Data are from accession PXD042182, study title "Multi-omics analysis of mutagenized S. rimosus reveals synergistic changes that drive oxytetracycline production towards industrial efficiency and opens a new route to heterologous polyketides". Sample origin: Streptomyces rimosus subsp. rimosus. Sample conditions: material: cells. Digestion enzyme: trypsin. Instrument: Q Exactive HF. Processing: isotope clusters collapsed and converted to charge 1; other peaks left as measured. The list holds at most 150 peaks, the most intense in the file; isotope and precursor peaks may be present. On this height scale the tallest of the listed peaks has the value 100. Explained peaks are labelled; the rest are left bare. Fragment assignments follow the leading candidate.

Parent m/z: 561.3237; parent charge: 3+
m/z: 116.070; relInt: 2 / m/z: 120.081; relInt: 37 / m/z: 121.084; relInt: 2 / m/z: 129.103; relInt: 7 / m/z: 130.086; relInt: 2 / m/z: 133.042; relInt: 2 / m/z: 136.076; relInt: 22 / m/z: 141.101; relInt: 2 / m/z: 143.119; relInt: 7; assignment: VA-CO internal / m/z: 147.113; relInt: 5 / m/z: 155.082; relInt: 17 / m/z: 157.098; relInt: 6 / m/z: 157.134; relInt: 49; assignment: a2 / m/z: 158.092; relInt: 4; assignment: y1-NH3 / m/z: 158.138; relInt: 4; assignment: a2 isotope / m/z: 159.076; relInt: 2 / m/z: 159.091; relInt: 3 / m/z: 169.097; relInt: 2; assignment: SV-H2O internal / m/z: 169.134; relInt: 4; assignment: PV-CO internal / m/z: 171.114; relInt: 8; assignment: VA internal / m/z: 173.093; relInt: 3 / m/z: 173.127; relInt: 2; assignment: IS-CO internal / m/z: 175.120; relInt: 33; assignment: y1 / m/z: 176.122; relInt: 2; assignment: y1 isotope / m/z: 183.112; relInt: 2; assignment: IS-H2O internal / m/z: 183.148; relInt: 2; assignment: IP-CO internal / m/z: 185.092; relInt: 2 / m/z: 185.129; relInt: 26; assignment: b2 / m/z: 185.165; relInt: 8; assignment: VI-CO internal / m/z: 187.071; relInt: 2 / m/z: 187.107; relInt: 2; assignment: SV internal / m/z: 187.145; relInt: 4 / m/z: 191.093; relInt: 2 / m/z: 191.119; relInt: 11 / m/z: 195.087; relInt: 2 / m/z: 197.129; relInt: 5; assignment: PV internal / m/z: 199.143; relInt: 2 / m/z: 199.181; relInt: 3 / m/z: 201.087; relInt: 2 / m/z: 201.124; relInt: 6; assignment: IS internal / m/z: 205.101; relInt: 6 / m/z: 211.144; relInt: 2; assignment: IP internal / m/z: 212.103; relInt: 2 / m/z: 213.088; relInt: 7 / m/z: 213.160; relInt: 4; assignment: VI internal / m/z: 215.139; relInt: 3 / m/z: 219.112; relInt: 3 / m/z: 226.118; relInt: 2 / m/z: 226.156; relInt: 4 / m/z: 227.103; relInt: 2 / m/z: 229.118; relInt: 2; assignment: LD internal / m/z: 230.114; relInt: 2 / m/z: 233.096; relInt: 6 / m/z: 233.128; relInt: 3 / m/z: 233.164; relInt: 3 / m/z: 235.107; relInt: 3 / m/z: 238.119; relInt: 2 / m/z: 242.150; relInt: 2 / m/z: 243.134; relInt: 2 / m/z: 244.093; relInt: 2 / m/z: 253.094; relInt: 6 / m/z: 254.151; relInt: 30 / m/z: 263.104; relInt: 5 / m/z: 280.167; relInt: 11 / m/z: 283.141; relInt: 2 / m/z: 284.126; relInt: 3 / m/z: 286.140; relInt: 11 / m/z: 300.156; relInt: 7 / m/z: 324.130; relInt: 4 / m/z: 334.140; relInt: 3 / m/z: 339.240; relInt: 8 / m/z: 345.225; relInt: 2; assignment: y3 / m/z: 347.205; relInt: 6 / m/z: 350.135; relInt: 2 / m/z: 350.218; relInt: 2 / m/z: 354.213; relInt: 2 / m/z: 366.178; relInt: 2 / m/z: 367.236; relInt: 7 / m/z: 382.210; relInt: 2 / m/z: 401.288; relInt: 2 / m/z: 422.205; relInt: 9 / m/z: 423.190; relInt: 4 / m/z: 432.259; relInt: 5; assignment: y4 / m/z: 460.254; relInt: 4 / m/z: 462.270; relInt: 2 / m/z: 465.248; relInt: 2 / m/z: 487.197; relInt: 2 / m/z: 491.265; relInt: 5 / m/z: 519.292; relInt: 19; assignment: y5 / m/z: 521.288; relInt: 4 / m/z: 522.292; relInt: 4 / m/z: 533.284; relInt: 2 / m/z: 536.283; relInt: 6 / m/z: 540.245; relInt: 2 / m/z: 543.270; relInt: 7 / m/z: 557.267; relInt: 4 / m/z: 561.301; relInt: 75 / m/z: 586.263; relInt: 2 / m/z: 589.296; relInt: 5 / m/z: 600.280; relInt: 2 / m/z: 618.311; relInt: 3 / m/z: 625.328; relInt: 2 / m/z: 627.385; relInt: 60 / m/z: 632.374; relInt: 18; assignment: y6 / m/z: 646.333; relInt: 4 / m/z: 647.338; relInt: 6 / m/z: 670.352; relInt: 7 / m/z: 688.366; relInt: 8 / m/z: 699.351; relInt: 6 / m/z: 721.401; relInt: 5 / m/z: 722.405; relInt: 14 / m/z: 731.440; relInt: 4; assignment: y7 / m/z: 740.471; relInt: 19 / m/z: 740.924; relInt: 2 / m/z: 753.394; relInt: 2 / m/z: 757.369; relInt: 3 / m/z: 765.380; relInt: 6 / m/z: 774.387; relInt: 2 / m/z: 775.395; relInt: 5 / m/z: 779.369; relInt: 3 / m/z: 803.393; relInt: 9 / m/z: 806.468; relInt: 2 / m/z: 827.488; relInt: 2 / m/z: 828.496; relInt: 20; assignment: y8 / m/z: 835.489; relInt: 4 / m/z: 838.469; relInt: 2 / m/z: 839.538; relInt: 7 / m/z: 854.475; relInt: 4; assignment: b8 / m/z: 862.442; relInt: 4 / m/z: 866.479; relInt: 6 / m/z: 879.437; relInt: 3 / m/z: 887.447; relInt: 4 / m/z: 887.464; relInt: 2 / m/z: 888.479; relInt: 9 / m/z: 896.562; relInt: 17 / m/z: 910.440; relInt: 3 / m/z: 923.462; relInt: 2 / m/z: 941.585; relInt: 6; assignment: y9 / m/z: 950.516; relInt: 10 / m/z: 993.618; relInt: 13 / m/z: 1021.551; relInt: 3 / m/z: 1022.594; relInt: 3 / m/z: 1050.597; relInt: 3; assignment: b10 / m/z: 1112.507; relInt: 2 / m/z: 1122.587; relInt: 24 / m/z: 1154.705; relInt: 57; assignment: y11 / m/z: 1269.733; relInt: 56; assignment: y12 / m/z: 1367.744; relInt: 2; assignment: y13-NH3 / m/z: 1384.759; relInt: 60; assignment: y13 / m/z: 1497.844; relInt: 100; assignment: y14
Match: ALLDDGRIPVISSVAR
Match confidence: almost certain, 99%
Mods: none
Elemental formula: C73H128N22O23
Monoisotopic mass: 1680.9523 Da
Intensity explained: 41%
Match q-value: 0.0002
Precursor neutral mass: 1680.949 Da
Residues whose order the peaks leave open: A1-L2, G6-R7, V14-A15